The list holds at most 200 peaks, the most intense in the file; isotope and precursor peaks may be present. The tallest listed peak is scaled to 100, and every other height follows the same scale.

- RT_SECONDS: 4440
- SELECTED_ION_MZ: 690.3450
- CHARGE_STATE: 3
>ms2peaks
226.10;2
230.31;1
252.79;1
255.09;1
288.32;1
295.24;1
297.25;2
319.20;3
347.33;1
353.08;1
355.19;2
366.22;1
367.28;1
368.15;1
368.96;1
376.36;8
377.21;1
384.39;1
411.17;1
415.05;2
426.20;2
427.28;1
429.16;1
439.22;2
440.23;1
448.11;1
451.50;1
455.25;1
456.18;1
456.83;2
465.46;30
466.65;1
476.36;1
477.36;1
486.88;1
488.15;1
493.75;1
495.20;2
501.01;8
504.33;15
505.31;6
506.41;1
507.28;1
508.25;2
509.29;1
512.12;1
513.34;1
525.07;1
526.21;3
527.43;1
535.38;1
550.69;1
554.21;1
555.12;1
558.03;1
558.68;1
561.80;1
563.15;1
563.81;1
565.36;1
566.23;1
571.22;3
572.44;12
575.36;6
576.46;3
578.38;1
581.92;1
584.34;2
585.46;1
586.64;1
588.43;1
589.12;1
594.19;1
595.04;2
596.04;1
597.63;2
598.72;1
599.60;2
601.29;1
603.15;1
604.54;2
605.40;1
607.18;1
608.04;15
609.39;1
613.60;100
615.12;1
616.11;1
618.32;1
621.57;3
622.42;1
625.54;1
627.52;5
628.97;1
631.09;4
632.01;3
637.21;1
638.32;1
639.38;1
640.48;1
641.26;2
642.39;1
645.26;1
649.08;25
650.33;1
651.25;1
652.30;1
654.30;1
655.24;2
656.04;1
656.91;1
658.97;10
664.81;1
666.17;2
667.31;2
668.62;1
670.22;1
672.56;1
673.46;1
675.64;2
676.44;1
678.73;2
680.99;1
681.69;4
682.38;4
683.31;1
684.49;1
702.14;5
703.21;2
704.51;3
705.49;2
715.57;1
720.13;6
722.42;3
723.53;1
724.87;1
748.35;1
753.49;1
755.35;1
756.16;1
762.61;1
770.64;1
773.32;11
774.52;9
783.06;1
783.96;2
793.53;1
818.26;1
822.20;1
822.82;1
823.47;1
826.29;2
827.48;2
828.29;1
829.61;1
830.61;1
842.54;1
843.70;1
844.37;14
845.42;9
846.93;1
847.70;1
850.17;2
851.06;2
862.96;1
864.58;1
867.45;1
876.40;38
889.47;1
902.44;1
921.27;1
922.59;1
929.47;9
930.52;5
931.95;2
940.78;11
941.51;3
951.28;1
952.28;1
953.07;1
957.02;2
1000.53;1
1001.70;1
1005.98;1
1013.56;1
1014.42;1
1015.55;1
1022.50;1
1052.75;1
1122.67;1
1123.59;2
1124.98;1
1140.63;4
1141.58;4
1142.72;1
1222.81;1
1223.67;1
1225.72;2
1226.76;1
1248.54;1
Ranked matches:
1) (+42.01)-M(+15.99)EPNTAAAPQAPQEAQK(+229.16) - 99%
Modifications: acetylation on the N-terminus, oxidation on M1 and a TMT 6/10/11-plex tag on K17; Molecular formula: C84[13C]4H142N23[15N]O31S; Calculated monoisotopic mass: 2068.0098 Da; Backbone bonds with an ion: 14 of 16; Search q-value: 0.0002; Protein match: Reticulon domain-containing protein (PAPYR_5710, A0ABQ8UGZ4); Measured neutral mass: 2068.013 Da
Fragment matches:
* 376.36 = y1
* 504.33 = y2
* 575.36 = y3
* 704.51 = y4
* 929.47 = y6
* 465.46 = y6 2+
* 501.01 = y7 2+
* 613.60 = y9 2+
* 649.08 = y10 2+
* 720.13 = y12 2+
* 827.48 = y14 2+
* 876.40 = y15 2+
* 940.78 = y16 2+
* 319.20 = b2
* 631.09 = b5
* 702.14 = b6
* 773.32 = b7
* 844.37 = b8
* 941.51 = b9
* 1140.63 = b11
* 526.21 = b10-H2O 2+
* 377.21 = y1 isotope
* 505.31 = y2 isotope
* 576.46 = y3 isotope
* 703.21 = b6 isotope
* 705.49 = y4 isotope
* 845.42 = b8 isotope
* 930.52 = y6 isotope

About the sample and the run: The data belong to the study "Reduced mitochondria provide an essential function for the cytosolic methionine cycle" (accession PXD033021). The sample was taken from Paratrimastix pyriformis. Sample conditions: material: cells; tmt channels: differential centrifugation subcellular fractions (LOPIT). Digestion of the proteins employed trypsin. Instrument used: Orbitrap Fusion. Fragmentation used: CID. Expect fragment mass errors of up to 0.5 m/z.